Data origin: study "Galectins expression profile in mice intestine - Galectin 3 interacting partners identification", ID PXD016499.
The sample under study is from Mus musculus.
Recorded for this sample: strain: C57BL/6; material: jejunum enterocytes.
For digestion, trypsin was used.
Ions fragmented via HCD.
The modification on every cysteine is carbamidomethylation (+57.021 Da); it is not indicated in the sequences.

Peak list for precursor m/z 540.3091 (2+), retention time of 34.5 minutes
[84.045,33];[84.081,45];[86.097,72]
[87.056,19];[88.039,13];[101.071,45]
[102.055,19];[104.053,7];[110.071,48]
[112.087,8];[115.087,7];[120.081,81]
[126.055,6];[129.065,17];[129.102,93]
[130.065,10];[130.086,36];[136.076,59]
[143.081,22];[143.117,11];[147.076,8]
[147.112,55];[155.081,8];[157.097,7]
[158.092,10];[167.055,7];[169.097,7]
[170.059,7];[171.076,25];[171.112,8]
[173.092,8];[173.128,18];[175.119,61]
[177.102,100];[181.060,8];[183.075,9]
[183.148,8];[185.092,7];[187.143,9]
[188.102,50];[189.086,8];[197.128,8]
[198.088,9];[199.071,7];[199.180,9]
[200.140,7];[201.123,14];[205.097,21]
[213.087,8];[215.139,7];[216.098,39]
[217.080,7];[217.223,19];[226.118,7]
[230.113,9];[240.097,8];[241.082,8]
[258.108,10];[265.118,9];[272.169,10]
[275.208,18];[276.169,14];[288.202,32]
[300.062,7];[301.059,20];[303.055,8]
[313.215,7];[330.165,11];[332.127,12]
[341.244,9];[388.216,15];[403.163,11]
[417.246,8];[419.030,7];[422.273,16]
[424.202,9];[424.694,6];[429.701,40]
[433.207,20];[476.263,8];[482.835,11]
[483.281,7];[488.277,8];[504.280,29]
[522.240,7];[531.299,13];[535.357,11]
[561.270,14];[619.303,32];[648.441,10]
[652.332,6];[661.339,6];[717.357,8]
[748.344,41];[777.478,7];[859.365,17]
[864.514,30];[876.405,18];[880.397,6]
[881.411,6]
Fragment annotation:
- 84.045: imm E-H2O
- 84.081: imm K-NH3
- 86.097: imm L/I
- 87.056: a1
- 102.055: imm E
- 120.081: imm F
- 129.102: y1-H2O
- 130.086: y1-NH3
- 147.112: y1
- 188.102: a2
- 198.088: b2-H2O
- 199.071: b2-NH3
- 216.098: b2
- 275.208: y2
- 330.165: int SEL
- 422.273: y3
- 483.281: y8 2+
- 531.299: precursor-H2O 2+
- 535.357: y4
- 648.441: y5
- 777.478: y6
- 864.514: y7
ID: NTSELLFKK
Probability: 0.99
Lower-ranked matches: none
Mods: none
Chemical formula: C49H82N12O15
Theoretical neutral mass: 1078.6023 Da
Mass error: +1.3 ppm
Explained intensity: 36%
Bonds covered: 8 of 8
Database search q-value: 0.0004
From protein: Oxidoreductase NAD-binding domain-containing protein 1 (Oxnad1, Q8VE38)
Residues: 217-225
Precursor neutral mass: 1078.604 Da
Order taken from the database: none
Looks chimeric with: GFQEDSEIR, 2+, precursor 540.75. Ions: y1 175.119, b2 205.097, y2 288.202, y3 417.246, y5 619.303, y6 748.344, y7 876.405